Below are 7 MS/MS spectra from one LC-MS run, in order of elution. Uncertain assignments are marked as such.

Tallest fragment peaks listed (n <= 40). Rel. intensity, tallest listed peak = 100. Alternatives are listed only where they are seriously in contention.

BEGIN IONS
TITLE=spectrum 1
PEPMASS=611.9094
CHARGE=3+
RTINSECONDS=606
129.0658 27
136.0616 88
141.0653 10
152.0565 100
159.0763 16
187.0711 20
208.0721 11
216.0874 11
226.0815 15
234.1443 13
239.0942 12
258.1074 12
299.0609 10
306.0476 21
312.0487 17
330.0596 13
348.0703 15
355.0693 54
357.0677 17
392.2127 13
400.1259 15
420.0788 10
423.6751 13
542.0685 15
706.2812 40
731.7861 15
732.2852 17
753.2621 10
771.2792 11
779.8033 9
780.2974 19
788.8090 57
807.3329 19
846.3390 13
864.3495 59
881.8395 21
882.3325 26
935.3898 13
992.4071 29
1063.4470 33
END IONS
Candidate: unidentified

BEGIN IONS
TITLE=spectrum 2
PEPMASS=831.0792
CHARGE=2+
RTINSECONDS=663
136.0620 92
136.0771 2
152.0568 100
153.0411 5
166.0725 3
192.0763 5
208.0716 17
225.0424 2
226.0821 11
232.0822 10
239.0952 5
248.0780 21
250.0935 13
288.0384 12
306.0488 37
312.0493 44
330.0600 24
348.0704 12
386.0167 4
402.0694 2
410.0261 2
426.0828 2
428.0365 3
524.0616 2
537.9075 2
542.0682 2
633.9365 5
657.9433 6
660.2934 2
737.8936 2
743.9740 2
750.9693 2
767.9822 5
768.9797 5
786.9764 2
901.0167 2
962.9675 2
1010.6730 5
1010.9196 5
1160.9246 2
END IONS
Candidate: no peptide assigned

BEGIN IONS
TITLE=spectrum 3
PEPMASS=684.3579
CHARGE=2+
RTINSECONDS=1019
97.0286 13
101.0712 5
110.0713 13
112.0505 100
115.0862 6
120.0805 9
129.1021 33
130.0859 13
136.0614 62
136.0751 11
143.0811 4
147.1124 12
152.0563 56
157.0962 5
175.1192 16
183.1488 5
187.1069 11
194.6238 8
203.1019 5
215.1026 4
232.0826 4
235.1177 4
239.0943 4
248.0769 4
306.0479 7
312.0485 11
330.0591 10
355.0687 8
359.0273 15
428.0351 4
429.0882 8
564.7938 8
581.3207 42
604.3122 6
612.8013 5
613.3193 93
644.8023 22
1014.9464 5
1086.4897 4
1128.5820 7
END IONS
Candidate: unidentified

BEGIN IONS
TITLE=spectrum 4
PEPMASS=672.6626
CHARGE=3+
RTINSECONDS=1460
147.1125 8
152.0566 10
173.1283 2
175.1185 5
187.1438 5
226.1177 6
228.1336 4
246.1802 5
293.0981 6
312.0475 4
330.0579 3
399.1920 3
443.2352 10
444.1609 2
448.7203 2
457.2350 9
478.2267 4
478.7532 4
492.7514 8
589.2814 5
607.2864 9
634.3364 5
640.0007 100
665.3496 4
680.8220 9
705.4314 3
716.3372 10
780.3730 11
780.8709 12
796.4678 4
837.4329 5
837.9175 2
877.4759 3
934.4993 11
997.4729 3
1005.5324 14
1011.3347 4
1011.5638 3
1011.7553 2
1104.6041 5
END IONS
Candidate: not identified

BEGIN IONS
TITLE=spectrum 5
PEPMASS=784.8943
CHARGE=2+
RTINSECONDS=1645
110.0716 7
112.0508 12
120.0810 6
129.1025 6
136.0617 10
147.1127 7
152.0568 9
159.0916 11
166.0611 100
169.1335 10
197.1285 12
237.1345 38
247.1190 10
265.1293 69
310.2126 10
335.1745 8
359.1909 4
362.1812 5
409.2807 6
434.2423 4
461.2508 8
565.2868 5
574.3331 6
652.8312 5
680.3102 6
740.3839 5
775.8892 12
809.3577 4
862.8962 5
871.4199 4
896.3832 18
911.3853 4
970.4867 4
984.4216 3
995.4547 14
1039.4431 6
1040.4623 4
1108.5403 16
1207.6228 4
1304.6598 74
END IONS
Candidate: GT(ph)TLTGRTRLEQR
Conf.: less likely
Alternative assignments: KS(ph)DRLMALIADQK (less likely)
The fragments do not clearly separate these candidates.
Peak assignments, taking the likeliest candidate:
m/z 775.8892: precursor-H2O++

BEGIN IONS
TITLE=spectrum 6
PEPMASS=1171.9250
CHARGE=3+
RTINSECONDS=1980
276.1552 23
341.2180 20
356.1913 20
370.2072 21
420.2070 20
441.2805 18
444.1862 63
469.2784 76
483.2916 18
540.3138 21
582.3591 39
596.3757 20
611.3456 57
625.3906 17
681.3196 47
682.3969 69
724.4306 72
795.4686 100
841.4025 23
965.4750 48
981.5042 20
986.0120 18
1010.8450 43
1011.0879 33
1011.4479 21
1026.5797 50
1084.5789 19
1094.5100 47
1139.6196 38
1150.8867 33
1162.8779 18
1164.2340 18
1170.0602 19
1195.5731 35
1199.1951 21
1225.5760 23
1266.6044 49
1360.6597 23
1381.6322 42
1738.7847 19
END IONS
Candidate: unassigned

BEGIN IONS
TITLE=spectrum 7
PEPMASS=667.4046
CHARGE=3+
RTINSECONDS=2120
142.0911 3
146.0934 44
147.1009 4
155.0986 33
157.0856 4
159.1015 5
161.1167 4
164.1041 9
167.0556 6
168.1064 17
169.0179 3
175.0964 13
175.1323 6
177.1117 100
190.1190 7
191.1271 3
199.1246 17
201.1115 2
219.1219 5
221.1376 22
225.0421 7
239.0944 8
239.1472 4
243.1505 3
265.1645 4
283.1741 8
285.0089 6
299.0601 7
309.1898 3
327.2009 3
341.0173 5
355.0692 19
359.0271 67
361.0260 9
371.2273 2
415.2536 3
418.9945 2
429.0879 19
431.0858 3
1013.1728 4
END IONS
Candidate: unknown

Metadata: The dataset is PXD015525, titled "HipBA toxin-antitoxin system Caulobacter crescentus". Derived from Caulobacter vibrioides NA1000. Peptides were produced with trypsin as the protease. MS instrument: Q Exactive | fragmentation: HCD.